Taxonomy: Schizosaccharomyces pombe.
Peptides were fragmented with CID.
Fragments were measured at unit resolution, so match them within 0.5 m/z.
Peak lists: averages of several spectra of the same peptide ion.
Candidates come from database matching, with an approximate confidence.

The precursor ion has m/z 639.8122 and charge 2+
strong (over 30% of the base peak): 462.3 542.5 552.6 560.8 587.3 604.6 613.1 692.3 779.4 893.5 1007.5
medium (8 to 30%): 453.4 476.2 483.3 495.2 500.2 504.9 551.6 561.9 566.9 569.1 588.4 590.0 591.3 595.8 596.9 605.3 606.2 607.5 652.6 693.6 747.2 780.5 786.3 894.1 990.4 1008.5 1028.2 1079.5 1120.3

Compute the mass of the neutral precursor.
Subtract 1.00728 from the m/z and multiply the result by 2: 1277.610 Da.

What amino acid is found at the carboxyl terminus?
That is lysine (K).

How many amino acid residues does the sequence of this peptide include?
Peptide length = 12 residues.

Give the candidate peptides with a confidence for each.
SAINNSTEDLSK (confidence 99%)

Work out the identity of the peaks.
ion	m/z
y4	462.3
y5 +E	591.3
y6 +T	692.3
y7 +S	779.4
y8 +N	893.5
y9 +N	1007.5
y10(2+) +I	560.8
b5	500.2
b6 +S	587.3
b5-NH3	483.3
b6+i	588.4
y7+i	780.5
y9+i	1008.5

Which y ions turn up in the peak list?
y4, y5, y6, y7, y8, y9 and y10.

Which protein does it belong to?
Histone-lysine N-methyltransferase, H3 lysine-36 specific (set2, O14026), residues 539 to 550.

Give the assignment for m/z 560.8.
m/z 560.8 is identified as y10(2+), representing the last 10 residues (INNSTEDLSK), charge 2+.

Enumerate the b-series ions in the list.
b5 and b6.